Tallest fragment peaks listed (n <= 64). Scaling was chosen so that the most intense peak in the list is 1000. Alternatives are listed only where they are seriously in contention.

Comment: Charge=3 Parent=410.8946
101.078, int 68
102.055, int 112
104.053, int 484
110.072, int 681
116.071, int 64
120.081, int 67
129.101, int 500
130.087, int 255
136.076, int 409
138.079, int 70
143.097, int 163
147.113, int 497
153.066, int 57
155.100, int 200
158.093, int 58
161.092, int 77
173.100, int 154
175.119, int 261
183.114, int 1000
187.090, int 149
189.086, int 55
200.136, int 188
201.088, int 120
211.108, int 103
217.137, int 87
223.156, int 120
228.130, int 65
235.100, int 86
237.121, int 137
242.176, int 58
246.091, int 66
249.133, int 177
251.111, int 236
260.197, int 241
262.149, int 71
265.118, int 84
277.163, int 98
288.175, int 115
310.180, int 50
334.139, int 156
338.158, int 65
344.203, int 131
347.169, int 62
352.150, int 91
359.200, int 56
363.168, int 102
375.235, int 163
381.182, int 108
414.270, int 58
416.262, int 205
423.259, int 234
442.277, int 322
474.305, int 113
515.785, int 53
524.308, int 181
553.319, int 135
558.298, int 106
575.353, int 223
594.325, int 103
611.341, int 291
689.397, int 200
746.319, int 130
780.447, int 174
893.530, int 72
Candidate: AEHINIHQLR
Conf.: very strong, 99%
PTMs: none
Calculated monoisotopic mass: 1229.6629 Da
Explained intensity: 19%
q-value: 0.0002
Source protein: Hematopoietic lineage cell-specific protein (RCJMB04_1b22, Q5ZMV0)
Protein positions: 49-58
Order not fixed by the main ion series: A1-E2, N5-I6, Q8-L9
Peak assignments:
imm. H	110.072
y(1)	175.119
y(3)	416.262
y(6)	780.447
y(4)	553.319
y(8)+++	344.203
b(2)	201.088
imm. E	102.055
y(4)++	277.163
y(7)	893.530
y(1)-NH3	158.093

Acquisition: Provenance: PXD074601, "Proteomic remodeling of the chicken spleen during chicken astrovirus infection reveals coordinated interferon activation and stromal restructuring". The biological source of the sample is Gallus gallus. Sample conditions: strain: specific-pathogen-free White Leghorn; material: spleen; time: 4 days post-infection. Proteolysis was carried out with trypsin. These spectra were measured on Q Exactive.